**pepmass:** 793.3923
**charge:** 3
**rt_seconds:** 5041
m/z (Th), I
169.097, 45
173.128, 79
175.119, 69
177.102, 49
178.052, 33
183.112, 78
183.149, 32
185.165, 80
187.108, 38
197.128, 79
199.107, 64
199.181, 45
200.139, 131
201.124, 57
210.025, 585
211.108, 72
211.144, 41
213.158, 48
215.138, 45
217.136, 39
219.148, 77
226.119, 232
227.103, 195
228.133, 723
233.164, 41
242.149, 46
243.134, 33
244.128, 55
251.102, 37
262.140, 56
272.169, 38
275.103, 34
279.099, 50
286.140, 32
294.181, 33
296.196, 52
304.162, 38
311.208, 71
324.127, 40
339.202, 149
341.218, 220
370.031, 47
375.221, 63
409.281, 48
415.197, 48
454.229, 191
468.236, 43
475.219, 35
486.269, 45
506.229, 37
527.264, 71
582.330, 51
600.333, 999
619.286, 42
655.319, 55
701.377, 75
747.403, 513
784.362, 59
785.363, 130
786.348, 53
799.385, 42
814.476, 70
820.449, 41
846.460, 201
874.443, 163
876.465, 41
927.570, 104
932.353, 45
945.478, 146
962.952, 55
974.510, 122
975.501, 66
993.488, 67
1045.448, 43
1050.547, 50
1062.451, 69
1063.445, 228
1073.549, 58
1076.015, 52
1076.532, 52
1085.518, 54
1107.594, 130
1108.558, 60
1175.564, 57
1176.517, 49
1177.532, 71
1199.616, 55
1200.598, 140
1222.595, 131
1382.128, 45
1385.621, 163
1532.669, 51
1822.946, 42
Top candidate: INLIGEHTDYN[+0.9840]GGFVFPGAIDK 95%
Calculated mass: 2377.1590 Da | Error: -1.7 ppm | Matched intensity: 49% | Bond coverage: 13 of 21 | Precursor neutral mass: 2377.155 Da
Fragment matches:
y(6): 600.333
b(2): 228.133
y(7): 747.403
internal PGA: 226.119
b(3): 341.218
y(8): 846.460
internal PGAID: 454.229
b(13): 1385.621
internal PGAI: 339.202
y(12): 1222.595
a(2): 200.139
y(11): 1107.594
b(2)-NH3: 211.108
b(9): 993.488
b(9)-H2O: 975.501
y(3): 375.221
y(2): 262.140
y(2)-H2O: 244.128
y(18)++: 962.952
y(20)++: 1076.015
y(6)-H2O: 582.330
b(14): 1532.669
y(10): 1050.547
internal GAI: 242.149
internal GEH: 324.127
internal GFV: 304.162
y(5)-H2O++: 243.134

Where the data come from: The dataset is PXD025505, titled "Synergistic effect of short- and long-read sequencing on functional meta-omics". Conditions of this sample: organism: human gut metagenome; material: feces; clinical group: healthy; extract: protein fraction from sequential DNA/RNA/protein extraction, in-gel tryptic digest. Peptides were generated by digestion with trypsin. Instrument = Q Exactive HF.